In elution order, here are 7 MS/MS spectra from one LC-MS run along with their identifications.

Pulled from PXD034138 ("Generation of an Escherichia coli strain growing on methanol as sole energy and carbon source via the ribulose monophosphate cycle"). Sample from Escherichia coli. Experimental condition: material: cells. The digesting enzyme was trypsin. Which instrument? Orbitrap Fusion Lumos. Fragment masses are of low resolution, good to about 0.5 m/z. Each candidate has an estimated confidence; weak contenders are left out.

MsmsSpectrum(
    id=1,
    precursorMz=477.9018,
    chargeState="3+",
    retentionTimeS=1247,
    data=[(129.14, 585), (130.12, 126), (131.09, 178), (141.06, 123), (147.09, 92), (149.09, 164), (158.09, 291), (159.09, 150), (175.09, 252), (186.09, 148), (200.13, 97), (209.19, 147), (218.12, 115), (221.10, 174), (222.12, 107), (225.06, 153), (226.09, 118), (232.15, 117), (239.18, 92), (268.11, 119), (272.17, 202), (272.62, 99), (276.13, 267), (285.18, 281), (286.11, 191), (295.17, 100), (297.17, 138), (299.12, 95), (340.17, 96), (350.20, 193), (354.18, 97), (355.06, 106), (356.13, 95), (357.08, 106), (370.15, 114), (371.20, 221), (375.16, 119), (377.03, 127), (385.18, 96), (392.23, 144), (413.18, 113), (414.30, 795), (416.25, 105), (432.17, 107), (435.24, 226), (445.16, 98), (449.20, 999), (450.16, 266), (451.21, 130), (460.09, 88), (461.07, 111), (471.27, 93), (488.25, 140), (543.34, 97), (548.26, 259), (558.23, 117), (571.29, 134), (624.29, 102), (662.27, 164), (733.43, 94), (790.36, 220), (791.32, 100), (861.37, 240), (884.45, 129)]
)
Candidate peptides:
1. GTKFHAGANVGC[Carbamidomethyl]GR, probability 0.99
Fragment annotation: a2 = 131.09, b2-H2O = 141.06, y1-NH3 = 158.09, y1 = 175.09, y2 = 232.15, b7^2 = 350.20, y3-NH3 = 375.16, y3 = 392.23, b4-H2O = 416.25, y4-NH3 = 432.17, y4 = 449.20, y4+i = 450.16, a5 = 543.34, y5 = 548.26, b5 = 571.29, b6-H2O = 624.29, y6 = 662.27, y7 = 733.43, y8 = 790.36, y8+i = 791.32, y9 = 861.37, b9 = 884.45

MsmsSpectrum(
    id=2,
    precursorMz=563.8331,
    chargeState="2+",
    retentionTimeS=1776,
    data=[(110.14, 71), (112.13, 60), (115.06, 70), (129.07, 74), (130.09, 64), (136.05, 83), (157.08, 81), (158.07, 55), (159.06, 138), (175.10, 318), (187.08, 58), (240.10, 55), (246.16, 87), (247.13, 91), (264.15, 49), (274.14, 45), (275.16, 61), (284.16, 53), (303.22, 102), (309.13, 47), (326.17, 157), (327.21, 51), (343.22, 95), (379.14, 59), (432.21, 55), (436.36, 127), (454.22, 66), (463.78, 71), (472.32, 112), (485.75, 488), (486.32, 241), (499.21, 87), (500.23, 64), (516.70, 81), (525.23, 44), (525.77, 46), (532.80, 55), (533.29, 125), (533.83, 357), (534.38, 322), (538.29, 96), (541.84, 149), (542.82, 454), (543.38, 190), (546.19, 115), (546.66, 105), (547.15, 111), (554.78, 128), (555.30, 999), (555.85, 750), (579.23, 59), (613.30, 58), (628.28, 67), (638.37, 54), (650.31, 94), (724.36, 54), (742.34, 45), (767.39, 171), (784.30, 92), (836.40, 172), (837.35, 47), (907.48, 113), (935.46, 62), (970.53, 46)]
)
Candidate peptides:
1. WRGVRPTVR, probability 0.99
Fragment annotation: y1-H2O = 157.08, y1 = 175.10, y2 = 274.14, b2-NH3 = 326.17, b2 = 343.22, y4-H2O = 454.22, y4 = 472.32, b4 = 499.21, precursor-H2O^2 = 555.30, y5 = 628.28, b5-NH3 = 638.37, y7-NH3 = 767.39, y7 = 784.30, b7-NH3 = 836.40, b7-NH3+i = 837.35, b8-NH3 = 935.46

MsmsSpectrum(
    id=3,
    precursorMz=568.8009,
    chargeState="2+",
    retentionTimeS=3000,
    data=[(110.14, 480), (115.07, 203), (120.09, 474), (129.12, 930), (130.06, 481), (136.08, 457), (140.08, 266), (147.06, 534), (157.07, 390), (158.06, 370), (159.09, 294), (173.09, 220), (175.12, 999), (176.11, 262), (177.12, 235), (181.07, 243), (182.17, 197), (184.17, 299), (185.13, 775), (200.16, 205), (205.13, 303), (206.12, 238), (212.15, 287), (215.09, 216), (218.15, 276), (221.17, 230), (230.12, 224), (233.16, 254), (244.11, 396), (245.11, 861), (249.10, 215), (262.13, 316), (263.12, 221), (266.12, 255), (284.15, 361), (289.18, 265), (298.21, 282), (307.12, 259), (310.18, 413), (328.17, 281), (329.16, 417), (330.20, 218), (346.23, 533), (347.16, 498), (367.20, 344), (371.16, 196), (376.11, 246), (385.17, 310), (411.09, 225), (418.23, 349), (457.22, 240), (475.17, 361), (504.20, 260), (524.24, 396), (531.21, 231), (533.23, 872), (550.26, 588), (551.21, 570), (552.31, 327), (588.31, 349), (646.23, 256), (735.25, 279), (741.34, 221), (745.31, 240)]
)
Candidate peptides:
1. QTATFIEQAK, probability 0.99
Fragment annotation: imm. F = 120.09, y1-H2O = 129.12, y1 = 147.06, y2-H2O = 200.16, b2-H2O = 212.15, y2 = 218.15, b2 = 230.12, y3-H2O = 328.17, y3 = 346.23, b4-NH3 = 385.17, y4-H2O = 457.22, y4 = 475.17, b5-H2O = 531.21, y5 = 588.31, y6 = 735.25

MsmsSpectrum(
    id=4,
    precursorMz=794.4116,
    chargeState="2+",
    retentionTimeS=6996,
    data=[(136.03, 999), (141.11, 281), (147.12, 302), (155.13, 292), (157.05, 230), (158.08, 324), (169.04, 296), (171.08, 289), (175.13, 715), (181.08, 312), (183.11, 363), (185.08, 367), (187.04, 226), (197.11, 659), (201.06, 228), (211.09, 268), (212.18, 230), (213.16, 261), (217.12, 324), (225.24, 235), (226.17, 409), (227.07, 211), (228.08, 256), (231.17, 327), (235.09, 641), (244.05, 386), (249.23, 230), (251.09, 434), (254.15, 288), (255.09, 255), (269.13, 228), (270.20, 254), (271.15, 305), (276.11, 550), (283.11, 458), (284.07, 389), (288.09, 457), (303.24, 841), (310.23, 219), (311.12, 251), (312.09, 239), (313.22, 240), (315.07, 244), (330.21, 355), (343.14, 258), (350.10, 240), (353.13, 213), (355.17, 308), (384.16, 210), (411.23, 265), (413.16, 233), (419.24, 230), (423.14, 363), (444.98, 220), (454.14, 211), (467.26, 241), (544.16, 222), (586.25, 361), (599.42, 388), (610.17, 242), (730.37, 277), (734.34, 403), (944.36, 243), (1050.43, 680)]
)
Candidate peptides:
1. AGFYVSTQPTLFTR, probability 0.90
Fragment annotation: imm. Y = 136.03, y1-H2O = 157.05, y1 = 175.13, y2 or b3 = 276.11, a4 = 411.23, y3 = 423.14, y12^2 = 730.37, y6 = 734.34, y9 = 1050.43

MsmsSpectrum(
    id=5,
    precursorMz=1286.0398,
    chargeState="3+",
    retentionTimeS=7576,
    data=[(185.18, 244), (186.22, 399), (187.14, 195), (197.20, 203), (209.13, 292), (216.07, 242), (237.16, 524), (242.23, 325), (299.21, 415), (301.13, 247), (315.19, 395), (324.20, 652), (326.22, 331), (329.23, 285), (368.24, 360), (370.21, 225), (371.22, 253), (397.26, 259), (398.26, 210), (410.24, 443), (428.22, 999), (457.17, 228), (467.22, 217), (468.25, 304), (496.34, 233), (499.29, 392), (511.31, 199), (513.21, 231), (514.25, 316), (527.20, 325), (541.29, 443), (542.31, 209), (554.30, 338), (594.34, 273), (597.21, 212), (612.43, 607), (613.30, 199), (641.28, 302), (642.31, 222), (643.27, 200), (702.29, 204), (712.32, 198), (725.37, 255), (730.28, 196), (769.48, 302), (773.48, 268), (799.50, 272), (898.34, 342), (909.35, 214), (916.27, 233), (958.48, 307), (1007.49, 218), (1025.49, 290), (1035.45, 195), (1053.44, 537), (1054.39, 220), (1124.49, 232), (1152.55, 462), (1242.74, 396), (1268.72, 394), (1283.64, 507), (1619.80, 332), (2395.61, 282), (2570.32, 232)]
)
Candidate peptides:
1. LGKELALQSGLAHKGDVVVMVSGALVPSGTTNTASVHVL, probability 0.90
Fragment annotation: b3 = 299.21, y3 = 368.24, b4-H2O = 410.24, b4 = 428.22, y4 = 467.22, b10^2 = 499.29, b5 = 541.29, b5+i = 542.31, y5 = 554.30, b6-H2O = 594.34, b6 = 612.43, b6+i = 613.30, b7 = 725.37, b18^2 = 909.35, y28^3 = 916.27, b19^2 = 958.48, y10-NH3 = 1025.49, y13 = 1283.64

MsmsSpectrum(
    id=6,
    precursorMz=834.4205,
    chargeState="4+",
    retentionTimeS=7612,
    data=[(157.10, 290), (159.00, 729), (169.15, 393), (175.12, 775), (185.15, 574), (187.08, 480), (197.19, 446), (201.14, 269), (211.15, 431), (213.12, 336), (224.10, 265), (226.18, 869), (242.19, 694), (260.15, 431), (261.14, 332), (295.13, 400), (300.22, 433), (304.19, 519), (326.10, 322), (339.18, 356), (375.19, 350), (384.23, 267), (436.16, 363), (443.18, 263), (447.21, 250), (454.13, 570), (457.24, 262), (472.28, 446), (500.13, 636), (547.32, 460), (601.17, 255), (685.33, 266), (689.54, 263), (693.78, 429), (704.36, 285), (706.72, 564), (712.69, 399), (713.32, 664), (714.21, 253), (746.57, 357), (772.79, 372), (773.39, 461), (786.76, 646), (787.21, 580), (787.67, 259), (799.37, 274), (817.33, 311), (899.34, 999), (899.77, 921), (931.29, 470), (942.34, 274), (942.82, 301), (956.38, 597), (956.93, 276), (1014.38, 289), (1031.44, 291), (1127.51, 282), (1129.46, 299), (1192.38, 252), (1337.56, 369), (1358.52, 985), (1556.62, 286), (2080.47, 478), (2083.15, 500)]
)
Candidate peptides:
1. RVEDQERSEAWWPQLHSFAVGLPGSPDLK, probability 0.90
Fragment annotation: imm. W = 159.00, y2-H2O = 242.19, y2 = 260.15, y3 = 375.19, b7^2 = 457.24, y4 = 472.28, b4 = 500.13, b10^2 or y12^2 = 601.17, b11^2 = 693.78, y14-NH3^2 or y14-H2O^2 = 704.36, y7 = 713.32, y7+i = 714.21, b12^2 = 786.76, b14^2 = 899.34, b15^2 = 956.38, b9 = 1129.46

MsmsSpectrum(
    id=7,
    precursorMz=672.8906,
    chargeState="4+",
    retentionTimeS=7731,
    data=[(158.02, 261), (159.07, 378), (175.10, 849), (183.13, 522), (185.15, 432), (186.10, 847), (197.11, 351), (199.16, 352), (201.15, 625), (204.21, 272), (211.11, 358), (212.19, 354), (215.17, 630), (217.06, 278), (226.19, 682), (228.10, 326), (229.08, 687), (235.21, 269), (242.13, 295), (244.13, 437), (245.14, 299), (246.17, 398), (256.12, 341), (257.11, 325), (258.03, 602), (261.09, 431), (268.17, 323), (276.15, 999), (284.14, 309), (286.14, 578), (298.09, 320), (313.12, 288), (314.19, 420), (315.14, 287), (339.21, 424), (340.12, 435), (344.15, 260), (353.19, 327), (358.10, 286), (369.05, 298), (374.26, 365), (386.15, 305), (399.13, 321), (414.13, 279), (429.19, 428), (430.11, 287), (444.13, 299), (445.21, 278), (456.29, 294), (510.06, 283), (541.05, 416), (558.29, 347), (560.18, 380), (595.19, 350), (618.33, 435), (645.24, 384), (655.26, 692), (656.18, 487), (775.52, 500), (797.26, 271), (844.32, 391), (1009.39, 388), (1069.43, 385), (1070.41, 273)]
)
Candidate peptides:
1. AGGAGALLVSRPLDIDLPQLIVKDTR, probability 0.90
Fragment annotation: y1 = 175.10, b3 = 186.10, y2 = 276.15, b5 = 314.19, y5 = 618.33